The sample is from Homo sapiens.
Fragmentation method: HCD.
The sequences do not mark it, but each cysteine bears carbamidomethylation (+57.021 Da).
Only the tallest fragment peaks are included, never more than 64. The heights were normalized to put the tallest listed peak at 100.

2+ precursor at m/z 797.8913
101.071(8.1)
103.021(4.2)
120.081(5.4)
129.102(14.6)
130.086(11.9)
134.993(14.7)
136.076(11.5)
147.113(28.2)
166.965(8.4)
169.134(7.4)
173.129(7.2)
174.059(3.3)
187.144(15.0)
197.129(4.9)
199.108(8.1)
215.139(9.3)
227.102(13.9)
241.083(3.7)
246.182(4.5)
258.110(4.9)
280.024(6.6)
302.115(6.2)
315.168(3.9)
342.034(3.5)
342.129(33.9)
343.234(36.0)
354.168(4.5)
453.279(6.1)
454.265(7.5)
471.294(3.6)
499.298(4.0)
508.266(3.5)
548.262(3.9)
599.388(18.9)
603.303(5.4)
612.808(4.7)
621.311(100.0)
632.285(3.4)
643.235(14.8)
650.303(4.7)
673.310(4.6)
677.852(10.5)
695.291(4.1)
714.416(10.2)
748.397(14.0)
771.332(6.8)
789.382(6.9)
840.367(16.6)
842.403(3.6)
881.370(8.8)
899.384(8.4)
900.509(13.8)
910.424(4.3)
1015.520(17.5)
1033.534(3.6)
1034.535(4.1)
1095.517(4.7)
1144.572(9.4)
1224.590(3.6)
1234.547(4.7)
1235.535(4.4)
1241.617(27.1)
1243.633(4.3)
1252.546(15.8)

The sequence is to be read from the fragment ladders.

The 2+ precursor at m/z 797.8913 corresponds to a neutral mass of 1593.768 Da.

y ladder, read from the C-terminal end, beginning with water plus a proton (19.018):
y1 147.113: +128.095 = K
y2 246.182: +99.069 = V
y3 343.234: +97.052 = P
y4 471.294: +128.060 = Q
y5 599.388: +128.094 = K
y6 714.416: +115.028 = D
y7 900.509: +186.093 = W
y8 1015.520: +115.011 = D
y9 1144.572: +129.052 = E
y10 1241.617: +97.045 = P
Gap from the last y ion to MH+: 353.16 = an unread stretch

The b-ion series, read from the N-terminus, with a start of 1.007 (one proton):
b 241.083: +240.076 = an unread stretch
b 354.168: +113.085 = L/I
b 695.291: +341.123 = an unread stretch
b 881.370: +186.079 = W
b 1252.546: +371.176 = an unread stretch
Difference between MH+ less water and the last b ion: 324.22 = an unread stretch

Partial sequence: [gap 240.076]LPEDWDKQPVK. Read L as L or I.

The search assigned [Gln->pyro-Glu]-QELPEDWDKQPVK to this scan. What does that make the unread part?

240.076 Da is [Gln->pyro-Glu]-QE, whose residues add up to 240.075.
The whole peptide comes to 1593.767 Da, against 1593.768 measured.

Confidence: 99%
Fragment matches:
- Imm-Q, 101.071
- y1-H2O, 129.102
- y1-NH3, 130.086
- y1, 147.113
- internal-PV-CO, 169.134
- internal-PV, 197.129
- internal-PE-CO, 199.108
- internal-PE, 227.102
- b2, 241.083
- y2, 246.182
- internal-DW, 302.115
- internal-PED, 342.129
- y3, 343.234
- b3, 354.168
- y4-NH3, 454.265
- y4, 471.294
- y8^2, 508.266
- y5, 599.388
- y10-NH3^2, 612.808
- y10^2, 621.311
- internal-PEDWD, 643.235
- y11^2, 677.852
- b6, 695.291
- y6, 714.416
- internal-PEDWDK, 771.332
- precursor-NH3^2, 789.382
- b7, 881.370
- y7, 900.509
- y8, 1015.520
- y9, 1144.572
- y10-NH3, 1224.590
- b10-H2O, 1234.547
- b10-NH3, 1235.535
- y10, 1241.617
- b10, 1252.546